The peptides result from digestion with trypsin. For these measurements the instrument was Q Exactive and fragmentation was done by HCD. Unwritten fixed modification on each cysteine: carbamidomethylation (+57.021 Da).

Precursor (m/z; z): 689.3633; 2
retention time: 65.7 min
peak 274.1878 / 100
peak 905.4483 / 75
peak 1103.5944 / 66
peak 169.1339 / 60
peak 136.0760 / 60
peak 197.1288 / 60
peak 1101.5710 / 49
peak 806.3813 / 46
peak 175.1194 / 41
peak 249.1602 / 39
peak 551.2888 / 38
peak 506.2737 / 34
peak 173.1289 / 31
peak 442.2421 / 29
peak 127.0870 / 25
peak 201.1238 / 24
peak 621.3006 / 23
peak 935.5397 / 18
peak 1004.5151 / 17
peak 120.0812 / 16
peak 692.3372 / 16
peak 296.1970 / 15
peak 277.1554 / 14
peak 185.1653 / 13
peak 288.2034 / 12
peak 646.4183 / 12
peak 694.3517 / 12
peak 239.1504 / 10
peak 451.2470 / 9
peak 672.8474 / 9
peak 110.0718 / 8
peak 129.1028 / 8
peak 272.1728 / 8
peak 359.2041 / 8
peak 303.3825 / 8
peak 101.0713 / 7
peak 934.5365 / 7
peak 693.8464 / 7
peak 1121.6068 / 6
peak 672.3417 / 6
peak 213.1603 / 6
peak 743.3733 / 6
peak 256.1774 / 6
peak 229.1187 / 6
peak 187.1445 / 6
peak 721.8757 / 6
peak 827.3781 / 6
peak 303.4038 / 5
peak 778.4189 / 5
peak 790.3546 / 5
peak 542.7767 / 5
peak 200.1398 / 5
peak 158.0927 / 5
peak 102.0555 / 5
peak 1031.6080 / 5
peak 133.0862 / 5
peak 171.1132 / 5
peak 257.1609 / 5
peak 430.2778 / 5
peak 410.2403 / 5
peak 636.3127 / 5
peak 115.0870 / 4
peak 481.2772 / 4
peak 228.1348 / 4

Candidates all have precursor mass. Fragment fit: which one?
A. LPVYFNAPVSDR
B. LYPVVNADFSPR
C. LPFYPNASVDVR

Best fit: B

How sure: 99%
Peak identities: 120.0812 (F immonium), 136.0760 (Y immonium), 158.0927 (y1-NH3), 169.1339 (internal PV-CO), 175.1194 (y1), 197.1288 (internal PV), 249.1602 (a2), 272.1728 (y2), 277.1554 (b2), 296.1970 (internal PVV), 359.2041 (y3), 410.2403 (internal PVVN), 481.2772 (internal PVVNA), 506.2737 (y4), 542.7767 (y10-NH3^2+), 551.2888 (y10^2+), 621.3006 (y5), 692.3372 (y6), 806.3813 (y7), 905.4483 (y8), 1004.5151 (y9), 1101.5710 (y10)